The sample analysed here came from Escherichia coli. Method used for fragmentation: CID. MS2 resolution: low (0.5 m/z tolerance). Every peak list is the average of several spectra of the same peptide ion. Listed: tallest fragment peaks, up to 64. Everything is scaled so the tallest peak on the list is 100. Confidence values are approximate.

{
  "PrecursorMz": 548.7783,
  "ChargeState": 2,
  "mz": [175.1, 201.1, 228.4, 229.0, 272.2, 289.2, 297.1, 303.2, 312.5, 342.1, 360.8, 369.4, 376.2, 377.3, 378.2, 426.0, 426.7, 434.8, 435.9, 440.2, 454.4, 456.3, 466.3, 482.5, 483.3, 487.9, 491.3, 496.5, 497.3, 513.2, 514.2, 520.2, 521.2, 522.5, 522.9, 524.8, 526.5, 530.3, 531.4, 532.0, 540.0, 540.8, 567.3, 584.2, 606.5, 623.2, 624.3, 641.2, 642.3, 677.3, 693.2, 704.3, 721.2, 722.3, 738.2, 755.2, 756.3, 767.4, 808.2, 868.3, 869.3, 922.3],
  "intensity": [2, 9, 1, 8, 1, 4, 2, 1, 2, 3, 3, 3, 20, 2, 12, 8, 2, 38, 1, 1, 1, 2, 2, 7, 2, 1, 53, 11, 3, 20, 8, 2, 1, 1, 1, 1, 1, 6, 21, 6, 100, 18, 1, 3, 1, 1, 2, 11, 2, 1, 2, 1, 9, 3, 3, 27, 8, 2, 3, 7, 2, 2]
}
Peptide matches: {"DLLNQHSNR": "99%"}
Mods: none
Calculated monoisotopic mass: 1095.5421 Da
Intensity explained: 74%
Backbone bonds with an ion: 7 of 8
Protein match: Catalase-peroxidase (katG, P13029)
Position in protein: 44-52
Species: Escherichia coli
Assigned peaks: 289.2 y2 | 376.2 y3 | 513.2 y4 | 641.2 y5 | 755.2 y6 | 378.2 y6(2+) | 868.3 y7 | 434.8 y7(2+) | 491.3 y8(2+) | 229.0 b2 | 342.1 b3 | 584.2 b5 | 721.2 b6 | 808.2 b7 | 624.3 y5-17 | 738.2 y6-17 | 201.1 a2 | 693.2 a6 | 540.0 prec-18(2+) | 377.3 y3 iso1 | 514.2 y4 iso1 | 642.3 y5 iso1 | 722.3 b6 iso1 | 756.3 y6 iso1 | 869.3 y7 iso1